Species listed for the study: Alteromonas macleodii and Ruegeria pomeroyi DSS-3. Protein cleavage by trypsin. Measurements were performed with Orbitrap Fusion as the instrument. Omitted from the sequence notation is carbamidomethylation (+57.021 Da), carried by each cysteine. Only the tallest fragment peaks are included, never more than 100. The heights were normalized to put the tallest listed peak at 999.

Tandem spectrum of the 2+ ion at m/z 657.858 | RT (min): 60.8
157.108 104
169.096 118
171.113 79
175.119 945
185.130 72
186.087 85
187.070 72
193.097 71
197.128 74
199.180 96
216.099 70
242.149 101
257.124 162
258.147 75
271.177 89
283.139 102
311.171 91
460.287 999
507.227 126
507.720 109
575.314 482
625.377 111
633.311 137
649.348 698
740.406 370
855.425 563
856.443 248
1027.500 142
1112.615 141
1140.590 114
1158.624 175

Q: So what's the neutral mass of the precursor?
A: From (m/z − 1.00728) × 2 we get 1313.701 Da.

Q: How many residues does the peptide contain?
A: 12 residues.

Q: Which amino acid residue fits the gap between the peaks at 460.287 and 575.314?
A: Peak-to-peak difference 115.027; matches aspartate (D), residue mass 115.027.

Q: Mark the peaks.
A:
m/z 460.287: y4
m/z 175.119: y1
m/z 649.348: p-NH3++
m/z 855.425: b8
m/z 575.314: y5
m/z 740.406: b7
m/z 1158.624: y11
m/z 257.124: internal GQA
m/z 1027.500: b10
m/z 1140.590: b11
m/z 625.377: b6
m/z 157.108: y1-H2O
m/z 271.177: y2-NH3
m/z 186.087: internal GQ
m/z 171.113: internal AV
m/z 185.130: internal AL

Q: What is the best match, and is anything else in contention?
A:
1. RGQAVLDDTALR, probability 99%

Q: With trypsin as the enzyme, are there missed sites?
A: The missed-cleavage count is 1, with no cut after R1.

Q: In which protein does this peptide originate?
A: 2''-deoxycytidine 5''-triphosphate deaminase-like protein (SPO2498, Q5LQJ2, Ruegeria pomeroyi), residues 162 to 173.

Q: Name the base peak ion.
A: m/z 460.287 represents y4, namely the last 4 residues (TALR), charge 1+.